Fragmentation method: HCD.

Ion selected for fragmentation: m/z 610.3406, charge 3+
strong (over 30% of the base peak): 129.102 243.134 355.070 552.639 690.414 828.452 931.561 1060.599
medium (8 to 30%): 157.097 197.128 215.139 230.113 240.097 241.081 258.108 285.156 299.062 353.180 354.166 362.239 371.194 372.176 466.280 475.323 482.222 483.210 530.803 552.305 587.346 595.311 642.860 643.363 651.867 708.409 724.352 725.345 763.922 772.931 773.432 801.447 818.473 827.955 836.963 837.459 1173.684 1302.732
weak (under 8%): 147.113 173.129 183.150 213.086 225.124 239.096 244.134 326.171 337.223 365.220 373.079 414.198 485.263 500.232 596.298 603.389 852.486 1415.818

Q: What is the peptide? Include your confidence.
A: GVQELEIELQSQLSKK (high, 99%)

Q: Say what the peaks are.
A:
- 147.113: y1
- 362.239: y3
- 475.323: y4
- 690.414: y6
- 818.473: y7
- 931.561: y8
- 466.280: y8++
- 1060.599: y9
- 530.803: y9++
- 1173.684: y10
- 587.346: y10++
- 1302.732: y11
- 651.867: y11++
- 1415.818: y12
- 708.409: y12++
- 772.931: y13++
- 836.963: y14++
- 157.097: b2
- 285.156: b3
- 414.198: b4
- 801.447: y7-NH3
- 642.860: y11-H2O++
- 763.922: y13-H2O++
- 827.955: y14-H2O++
- 828.452: y14-NH3++
- 129.102: a2
- 215.139: EL-CO internal
- 225.124: EL-H2O internal
- 230.113: QE-CO internal
- 240.097: QE-H2O internal
- 243.134: EL internal
- 258.108: QE internal
- 353.180: QEL-H2O internal
- 354.166: ELE-H2O internal
- 371.194: QEL internal
- 372.176: ELE internal
- 485.263: ELEI internal
- 500.232: QELE internal
- 643.363: y11-H2O++ 13C
- 773.432: y13++ 13C
- 837.459: y14++ 13C

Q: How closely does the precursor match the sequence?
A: Theoretical m/z = 610.3387, thus error = +3.2 ppm.

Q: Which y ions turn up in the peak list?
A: y1, y3, y4, y6, y7, y8, y9, y10, y11, y12, y13 and y14.